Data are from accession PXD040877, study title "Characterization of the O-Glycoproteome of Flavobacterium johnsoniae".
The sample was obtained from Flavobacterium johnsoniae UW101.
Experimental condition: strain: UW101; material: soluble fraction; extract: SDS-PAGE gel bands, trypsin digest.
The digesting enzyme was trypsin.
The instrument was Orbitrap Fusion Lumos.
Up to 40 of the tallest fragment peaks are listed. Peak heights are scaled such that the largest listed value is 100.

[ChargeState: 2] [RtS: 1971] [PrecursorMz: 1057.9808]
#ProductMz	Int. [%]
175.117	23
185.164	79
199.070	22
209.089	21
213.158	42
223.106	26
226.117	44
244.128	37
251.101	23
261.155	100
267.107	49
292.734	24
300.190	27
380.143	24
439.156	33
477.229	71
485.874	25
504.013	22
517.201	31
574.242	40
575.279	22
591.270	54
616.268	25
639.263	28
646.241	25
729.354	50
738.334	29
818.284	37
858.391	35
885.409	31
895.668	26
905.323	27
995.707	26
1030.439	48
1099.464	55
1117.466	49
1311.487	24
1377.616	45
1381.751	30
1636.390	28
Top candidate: IVSYEHEGDSIFFNTDNK, near certain, 99%
Formula: C94H135N23O33; Precursor mass error: -5.8 ppm; Matched intensity: 67%; Source protein: Candidate alpha-glycosidase Glycoside hydrolase family 31 (Fjoh_2746, A5FGA0); Position in protein: 18-35; Organism: Flavobacterium johnsoniae; Stretches of unproven order: I1-V2, Y4-H6, G8-D9, T15-D16, N17-K18
Matched peaks: 185.164 -> a2, 213.158 -> b2, 223.106 -> int SY-CO, 244.128 -> y2-NH3, 251.101 -> int SY, 261.155 -> y2, 267.107 -> int EH, 300.190 -> b3, 380.143 -> int SYE, 439.156 -> int HEGD, 477.229 -> y4, 517.201 -> int SYEH, 574.242 -> y5-NH3, 591.270 -> y5, 729.354 -> b6, 738.334 -> y6, 858.391 -> b7, 885.409 -> y7, 1030.439 -> b9, 1099.464 -> b10-H2O, 1117.466 -> b10, 1377.616 -> b12